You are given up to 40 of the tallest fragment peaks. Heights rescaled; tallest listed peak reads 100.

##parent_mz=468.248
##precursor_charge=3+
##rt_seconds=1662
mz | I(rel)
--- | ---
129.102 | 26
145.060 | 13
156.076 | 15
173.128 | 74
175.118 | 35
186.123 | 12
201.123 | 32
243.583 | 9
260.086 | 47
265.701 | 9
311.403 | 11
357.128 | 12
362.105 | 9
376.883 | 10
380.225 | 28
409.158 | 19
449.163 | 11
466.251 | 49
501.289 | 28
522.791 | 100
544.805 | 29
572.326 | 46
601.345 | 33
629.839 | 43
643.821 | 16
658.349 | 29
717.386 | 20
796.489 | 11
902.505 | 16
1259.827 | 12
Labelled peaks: y1 at 175.118, y6(2+) at 380.225, y8(2+) at 466.251, y9(2+) at 522.791, y10(2+) at 572.326, y11(2+) at 629.839, y12(2+) at 658.349, b2 at 145.060, b3 at 260.086, internal VT-CO at 173.128, internal VT at 201.123
Assignment: SGDVLGDRVTIDR - 0.99
Modifications: none
Molecular formula: C57H99N19O22
Monoisotopic mass: 1401.7212 Da
Share of listed intensity explained: 62%
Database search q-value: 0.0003
Protein match: Uncharacterized protein (MSMEI_1224, I7F7Y9)
Organism: Mycolicibacterium smegmatis
Neutral mass: 1401.722 Da

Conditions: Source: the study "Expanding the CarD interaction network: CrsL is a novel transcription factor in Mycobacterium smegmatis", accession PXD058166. The sample is from Mycolicibacterium smegmatis. Sample conditions: material: cells; genotype: ApeB-FLAG; treatment: anhydrotetracycline induction; dose: 10 ng/mL anhydrotetracycline; time: exponential phase (6 h); medium: Middlebrook 7H9 with 0.2% glycerol and 0.05% Tween 80; extract: anti-FLAG immunoprecipitation eluate. Protease used: trypsin. Instrument: Orbitrap Fusion Lumos, HCD.